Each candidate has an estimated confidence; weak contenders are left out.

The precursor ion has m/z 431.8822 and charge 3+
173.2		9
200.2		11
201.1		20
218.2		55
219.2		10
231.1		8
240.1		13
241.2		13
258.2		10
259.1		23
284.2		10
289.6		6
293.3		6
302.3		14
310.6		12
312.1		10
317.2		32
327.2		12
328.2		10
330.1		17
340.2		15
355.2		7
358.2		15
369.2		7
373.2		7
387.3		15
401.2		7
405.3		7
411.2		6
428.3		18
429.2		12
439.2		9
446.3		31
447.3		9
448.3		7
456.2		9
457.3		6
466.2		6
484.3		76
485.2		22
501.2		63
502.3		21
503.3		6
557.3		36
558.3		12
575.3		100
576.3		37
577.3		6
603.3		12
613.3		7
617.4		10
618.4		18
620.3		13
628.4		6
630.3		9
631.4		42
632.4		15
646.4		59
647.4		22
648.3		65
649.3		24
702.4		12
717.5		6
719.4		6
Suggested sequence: KEENFAEEVAK
Match confidence: 0.99
Calculated mass: 1292.6248 Da | Bond coverage: 8 of 10 | Measured neutral mass: 1292.625 Da | Residues the ladder does not order: K1-E2, A10-K11
Ions assigned: y2-NH3 = 201.1, y2 = 218.2, b2-H2O = 240.1, b2 = 258.2, y3 = 317.2, b3-H2O = 369.2, b3 = 387.3, y4-H2O = 428.3, y4 = 446.3, y4 13C = 447.3, b4-NH3 = 484.3, b4-NH3 13C = 485.2, b4 = 501.2, b4 13C = 502.3, y5 = 575.3, y5 13C = 576.3, y6-H2O = 628.4, b5-H2O = 630.3, y6 = 646.4, y6 13C = 647.4, b5 = 648.3, b5 13C = 649.3, b6 = 719.4

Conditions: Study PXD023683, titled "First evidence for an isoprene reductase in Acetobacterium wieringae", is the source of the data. The sample: organism: enrichment culture (Acetobacterium wieringae and Comamonas sp.); material: cells; medium: H2/bicarbonate minimal medium; treatment: no isoprene; time: 10 days. Proteins were cut into peptides with trypsin. Spectra from Orbitrap Fusion Lumos, fragmentation method HCD. MS2 resolution: low (0.5 m/z tolerance).